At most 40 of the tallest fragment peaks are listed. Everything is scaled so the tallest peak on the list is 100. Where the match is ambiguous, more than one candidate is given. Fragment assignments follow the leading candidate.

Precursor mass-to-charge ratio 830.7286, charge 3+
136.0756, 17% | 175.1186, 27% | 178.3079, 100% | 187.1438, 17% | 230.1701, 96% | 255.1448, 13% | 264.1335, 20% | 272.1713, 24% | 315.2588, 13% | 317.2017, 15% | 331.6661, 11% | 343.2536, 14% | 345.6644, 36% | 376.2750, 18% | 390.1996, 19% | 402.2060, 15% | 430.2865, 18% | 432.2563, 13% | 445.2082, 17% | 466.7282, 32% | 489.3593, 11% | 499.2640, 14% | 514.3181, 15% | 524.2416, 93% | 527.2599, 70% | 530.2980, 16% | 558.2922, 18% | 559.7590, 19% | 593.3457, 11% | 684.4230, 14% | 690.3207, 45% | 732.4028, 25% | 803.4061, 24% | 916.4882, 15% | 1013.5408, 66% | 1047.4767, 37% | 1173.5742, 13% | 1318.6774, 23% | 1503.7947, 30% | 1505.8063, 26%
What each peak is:
136.0756,imm Y
175.1186,y1
230.1701,tag ion
255.1448,y2-NH3
264.1335,b2++
272.1713,y2
345.6644,b3++
390.1996,b1
402.2060,b4++
445.2082,int(PPSY)
466.7282,b5++
499.2640,a2
524.2416,b6++
527.2599,b2
558.2922,int(PPSYI)
559.7590,b7++
690.3207,b3
732.4028,y6
803.4061,b4
916.4882,y8
1013.5408,y9
1047.4767,b6
1173.5742,y10
Matches:
  (tmt)-C(cam)HYLEDAAQC(cam)PSPPSYIPR 0.99
Modifications: a TMT 6/10/11-plex tag on the N-terminus, carbamidomethylation on C1 and carbamidomethylation on C10
Elemental formula: C106[13C]4H165N28[15N]O33S2
Monoisotopic mass: 2489.1671 Da
Backbone bonds with an ion: 13 of 18
Species: Mus musculus
Measured neutral mass: 2489.164 Da
Cleavage: one end was not made by the enzyme

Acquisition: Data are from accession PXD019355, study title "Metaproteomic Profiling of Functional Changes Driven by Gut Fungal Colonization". The sample was taken from Mus musculus. Sample details: material: jejunal tissue. Cleaved with trypsin. MS2 spectra: HCD, acquired on Orbitrap Fusion Lumos.